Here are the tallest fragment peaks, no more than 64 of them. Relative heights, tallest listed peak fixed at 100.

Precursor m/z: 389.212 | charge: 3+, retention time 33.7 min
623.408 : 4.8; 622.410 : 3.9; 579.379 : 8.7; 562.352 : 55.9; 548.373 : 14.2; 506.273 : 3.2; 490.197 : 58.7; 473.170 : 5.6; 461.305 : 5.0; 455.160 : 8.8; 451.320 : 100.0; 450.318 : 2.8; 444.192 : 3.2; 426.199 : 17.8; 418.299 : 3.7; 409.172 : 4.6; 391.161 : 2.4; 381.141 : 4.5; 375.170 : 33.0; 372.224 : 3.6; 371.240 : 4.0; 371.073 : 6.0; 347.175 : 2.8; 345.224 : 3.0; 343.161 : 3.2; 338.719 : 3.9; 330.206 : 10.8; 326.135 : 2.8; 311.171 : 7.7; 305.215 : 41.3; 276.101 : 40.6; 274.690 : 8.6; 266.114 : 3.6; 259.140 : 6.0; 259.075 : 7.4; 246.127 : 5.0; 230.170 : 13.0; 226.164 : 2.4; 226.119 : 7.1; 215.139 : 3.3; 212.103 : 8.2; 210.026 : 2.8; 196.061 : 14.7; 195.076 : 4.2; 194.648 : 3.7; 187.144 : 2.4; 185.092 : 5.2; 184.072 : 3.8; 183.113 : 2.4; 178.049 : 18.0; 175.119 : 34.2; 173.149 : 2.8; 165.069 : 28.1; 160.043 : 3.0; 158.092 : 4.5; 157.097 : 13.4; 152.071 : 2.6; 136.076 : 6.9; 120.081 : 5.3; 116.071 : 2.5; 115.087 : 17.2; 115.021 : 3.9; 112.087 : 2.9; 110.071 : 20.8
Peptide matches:
* M[Oxidation]QVDPQK[TMTpro] 95%
Modified residues: oxidation on M1 and a TMTpro tag on K7
Calculated mass: 1164.6133 Da
Bonds covered: 5 of 6
Protein: Solute carrier family 25 member 3 (Slc25a3, Q8VEM8)
Protein's organism: Mus musculus
Neutral mass: 1164.614 Da
Order not fixed by the main ion series: M1-Q2
Ions assigned: 451.32 [y1] | 490.20 [b4] | 562.35 [y2-NH3] | 305.22 [intact tag] | 276.10 [b2] | 375.17 [b3] | 426.20 [b4-CH4SO] | 330.21 [y3-NH3^2+] | 579.38 [y2] | 212.10 [b2-CH4SO] | 311.17 [b3-CH4SO] | 259.08 [b2-NH3] | 226.12 [internal PQ] | 473.17 [b4-NH3] | 338.72 [y3^2+] | 343.16 [internal QVD] | 347.18 [a3] | 226.16 [y1^2+]

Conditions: The study covers Acyrthosiphon pisum and Mus musculus. Sample conditions: material: tissue membrane protein fraction (pooled TMT mix of six tissues); tmt channels: kidney, heart, brain, liver, brown adipose tissue, white adipose tissue (2 replicates each), tissue mixture; extract: SDC-ACE enriched de-palmitoylated peptides; method: TMTpro labelling, high pH RP fractionation, Orbitrap Exploris 480, HCD; fraction: high pH fraction 05. Digestion enzyme: trypsin. Precursors were fragmented using HCD.